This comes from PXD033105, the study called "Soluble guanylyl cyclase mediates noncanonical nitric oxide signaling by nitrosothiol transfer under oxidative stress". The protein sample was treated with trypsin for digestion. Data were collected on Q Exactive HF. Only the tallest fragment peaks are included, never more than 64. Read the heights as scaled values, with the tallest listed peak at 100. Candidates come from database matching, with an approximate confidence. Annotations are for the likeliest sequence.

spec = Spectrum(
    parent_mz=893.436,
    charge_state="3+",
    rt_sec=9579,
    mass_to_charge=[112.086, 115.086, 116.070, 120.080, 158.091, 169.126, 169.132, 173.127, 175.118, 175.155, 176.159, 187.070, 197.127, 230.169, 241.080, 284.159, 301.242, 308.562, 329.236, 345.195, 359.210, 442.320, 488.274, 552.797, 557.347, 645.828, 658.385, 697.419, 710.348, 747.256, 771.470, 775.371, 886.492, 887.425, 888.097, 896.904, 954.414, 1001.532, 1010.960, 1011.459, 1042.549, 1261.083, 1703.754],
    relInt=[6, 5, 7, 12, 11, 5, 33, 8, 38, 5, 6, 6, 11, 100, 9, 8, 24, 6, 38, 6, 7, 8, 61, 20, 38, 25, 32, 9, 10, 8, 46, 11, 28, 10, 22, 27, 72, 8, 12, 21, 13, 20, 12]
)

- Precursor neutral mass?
  The m/z less the proton mass (1.00728), all multiplied by 3, is 2677.286 Da.

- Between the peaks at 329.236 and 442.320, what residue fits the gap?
  The residue mass of leucine or isoleucine (L/I) is 113.084, which matches the gap of 113.084.

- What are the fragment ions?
  y1 +R at 175.12; y6 at 658.39; y7 +L at 771.47; y8 +D at 886.49; y15 at 1703.75; b1 +(tmt)-V at 329.24; b2 +I at 442.32; b3 +D at 557.35; b6^2 +RFD at 488.27; b7^2 +E at 552.80; b9^2 +GE at 645.83; b10^2 +E at 710.35; b13^2 +EED at 896.90; b14^2 +D at 954.41; b15^2 +L at 1010.96; y1-17 at 158.09; a1 at 301.24; precursor-18^3 at 887.43; PV-28 internal at 169.13; EG internal at 187.07; PV internal at 197.13; PVS internal at 284.16; imm(R-17) at 112.09; imm(F) at 120.08; cleaved tag at 230.17; b15^2 M+1 at 1011.46

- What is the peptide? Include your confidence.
  (tmt)-VIDRFDEGEEEEDDLPVSSIR (confident)

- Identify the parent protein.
  Protein AATF (Aatf, Q9QYW0, Rattus norvegicus), residues 36 to 56.

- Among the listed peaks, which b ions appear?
  b1, b2, b3, b6, b7, b9, b10, b13, b14 and b15.

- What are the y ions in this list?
  y1, y6, y7, y8 and y15.

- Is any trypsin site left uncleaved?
  It contains 1, located after R4.